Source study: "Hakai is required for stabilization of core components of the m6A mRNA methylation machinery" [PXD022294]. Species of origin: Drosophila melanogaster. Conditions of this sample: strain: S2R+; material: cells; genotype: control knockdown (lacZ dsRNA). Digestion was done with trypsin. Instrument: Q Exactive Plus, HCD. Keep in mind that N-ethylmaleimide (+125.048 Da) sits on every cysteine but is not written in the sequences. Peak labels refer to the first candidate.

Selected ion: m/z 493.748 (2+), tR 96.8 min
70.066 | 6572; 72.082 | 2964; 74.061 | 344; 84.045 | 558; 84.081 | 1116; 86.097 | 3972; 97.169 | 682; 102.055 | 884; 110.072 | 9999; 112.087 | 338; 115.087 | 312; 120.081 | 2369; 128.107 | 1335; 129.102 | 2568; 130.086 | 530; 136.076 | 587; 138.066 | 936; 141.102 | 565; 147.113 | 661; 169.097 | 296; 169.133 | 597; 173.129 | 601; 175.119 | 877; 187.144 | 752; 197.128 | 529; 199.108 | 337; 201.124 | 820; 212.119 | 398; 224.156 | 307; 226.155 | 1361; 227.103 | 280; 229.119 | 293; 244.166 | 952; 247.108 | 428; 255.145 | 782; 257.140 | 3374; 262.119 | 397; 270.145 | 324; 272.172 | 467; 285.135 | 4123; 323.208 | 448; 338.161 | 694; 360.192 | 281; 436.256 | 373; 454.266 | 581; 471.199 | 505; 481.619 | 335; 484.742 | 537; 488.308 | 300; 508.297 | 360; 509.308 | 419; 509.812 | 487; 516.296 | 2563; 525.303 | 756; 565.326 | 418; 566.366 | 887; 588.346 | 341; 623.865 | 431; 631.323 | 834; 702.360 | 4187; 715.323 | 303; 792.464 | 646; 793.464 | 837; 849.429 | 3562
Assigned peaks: 175.119 = y1 +R | 272.172 = y2 +P | 516.296 = y4 +ML | 631.323 = y5 +D | 702.360 = y6 +A | 849.429 = y7 +F | 285.135 = b2 +HF | 471.199 = b4 +AD | 715.323 = b6 +ML | 255.145 = y2-17 | 338.161 = b3-18 | 257.140 = a2 | 484.742 = precursor-18(2+) | 70.066 = immonium P | 86.097 = immonium L/I | 110.072 = immonium H | 112.087 = immonium R-17 | 120.081 = immonium F
Ranking:
#1 HFADMLPR: 99%
Modifications: none; Formula: C44H67N13O11S; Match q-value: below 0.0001; Organism: Drosophila melanogaster
Looks chimeric with: APTIAAPVVEPKPEPPKPK, charge 4, m/z 492.29; its peaks: 147.113 = y1 | 169.097 = b2 | 244.166 = y2 | 270.145 = b3 | 454.266 = b5 | 525.303 = b6 | 566.366 = y5 | 792.464 = y7